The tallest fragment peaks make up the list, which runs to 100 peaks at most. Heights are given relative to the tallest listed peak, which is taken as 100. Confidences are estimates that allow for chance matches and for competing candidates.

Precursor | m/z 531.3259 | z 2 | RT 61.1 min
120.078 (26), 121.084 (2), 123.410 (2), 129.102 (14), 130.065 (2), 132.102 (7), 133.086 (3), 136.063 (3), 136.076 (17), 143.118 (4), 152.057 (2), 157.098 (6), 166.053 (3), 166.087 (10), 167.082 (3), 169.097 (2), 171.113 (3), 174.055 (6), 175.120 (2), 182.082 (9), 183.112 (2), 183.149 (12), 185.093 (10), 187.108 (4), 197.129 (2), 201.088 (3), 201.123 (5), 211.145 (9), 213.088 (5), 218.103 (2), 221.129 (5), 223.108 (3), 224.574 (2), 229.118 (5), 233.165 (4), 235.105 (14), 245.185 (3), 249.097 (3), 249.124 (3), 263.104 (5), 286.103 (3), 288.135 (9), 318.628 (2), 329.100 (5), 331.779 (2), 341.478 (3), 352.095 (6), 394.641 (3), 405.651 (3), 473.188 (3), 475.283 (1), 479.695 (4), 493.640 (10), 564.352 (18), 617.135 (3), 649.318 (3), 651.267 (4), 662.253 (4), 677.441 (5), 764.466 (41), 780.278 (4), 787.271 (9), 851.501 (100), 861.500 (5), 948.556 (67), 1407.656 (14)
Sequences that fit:
1. LPSSIYRLL: 99%
Formula: C50H84N12O13; Mass error: +8.6 ppm; Explained intensity: 54%; Bonds covered: 7 of 8; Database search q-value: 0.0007; Source protein: Helicase MOV-10 (MOV10, Q9HCE1); Residues: 571-579; Organism: Homo sapiens; Precursor neutral mass: 1060.637 Da; Order not fixed by the main ion series: Y6-R7
Annotated peaks:
- y7, 851.501
- y8, 948.556
- y6, 764.466
- y4, 564.352
- imm(Y), 136.076
- a2, 183.149
- internal-PS, 185.093
- b2, 211.145
- y1, 132.102
- internal-PS-CO, 157.098
- y5, 677.441
- internal-SI, 201.123
- y2, 245.185
- internal-PS-H2O, 167.082
- internal-SI-H2O, 183.112

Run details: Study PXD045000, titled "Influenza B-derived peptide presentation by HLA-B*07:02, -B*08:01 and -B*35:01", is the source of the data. This one is from Homo sapiens. Sample conditions: strain: C1R.B*35:01; material: B-lymphoblastoid cells; genotype: transfected with HLA-B*35:01; treatment: uninfected; extract: HLA class I peptides immunopurified with W6/32 antibody; fraction: pool 6. The peptides were measured without protease digestion. Recorded on Q Exactive.